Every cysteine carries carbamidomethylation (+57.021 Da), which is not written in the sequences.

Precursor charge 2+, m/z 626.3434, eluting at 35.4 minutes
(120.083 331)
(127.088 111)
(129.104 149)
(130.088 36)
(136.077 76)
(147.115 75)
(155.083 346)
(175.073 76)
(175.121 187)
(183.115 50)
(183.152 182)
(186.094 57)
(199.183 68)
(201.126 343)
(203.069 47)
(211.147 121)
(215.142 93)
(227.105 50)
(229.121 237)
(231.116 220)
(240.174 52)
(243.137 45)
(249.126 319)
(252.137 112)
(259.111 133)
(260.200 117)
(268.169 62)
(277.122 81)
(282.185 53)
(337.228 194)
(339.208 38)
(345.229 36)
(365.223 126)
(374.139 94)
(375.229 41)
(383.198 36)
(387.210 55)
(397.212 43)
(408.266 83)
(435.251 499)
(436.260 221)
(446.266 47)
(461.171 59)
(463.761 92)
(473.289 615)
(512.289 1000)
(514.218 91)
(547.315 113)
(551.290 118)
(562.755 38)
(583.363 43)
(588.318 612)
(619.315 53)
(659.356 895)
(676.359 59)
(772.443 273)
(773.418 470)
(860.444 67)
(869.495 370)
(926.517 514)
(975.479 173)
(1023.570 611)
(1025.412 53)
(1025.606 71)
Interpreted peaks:
175.121: y1
345.229: y3
473.289: y5
588.318: y6
659.356: y7
772.443: y8
869.495: y9
435.251: y9^2
926.517: y10
463.761: y10^2
1023.570: y11
512.289: y11^2
229.121: b2
383.198: b4
201.126: a2
127.088: PG-CO internal
155.083: PG internal
183.152: PL-CO internal
211.147: PL internal
227.105: EP internal
252.137: PGP internal
268.169: GPL internal
282.185: PLA internal
339.208: GPLA internal
365.223: PGPL internal
397.212: PLAD internal
436.260: PGPLA internal
551.290: PGPLAD internal
Leading candidate: VEPGPLADGAAVR
Chance of being right: 99%
Mods: none
Precursor error: +8.3 ppm
Cleavages seen: 9 of 12
From protein: Interleukin-17 receptor A (IL17RA, Q96F46)
Neutral mass: 1250.672 Da
Order taken from the database: V1-E2, G9-A10, A11-V12

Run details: The sample was prepared from Homo sapiens. For these spectra the fragmentation method was HCD.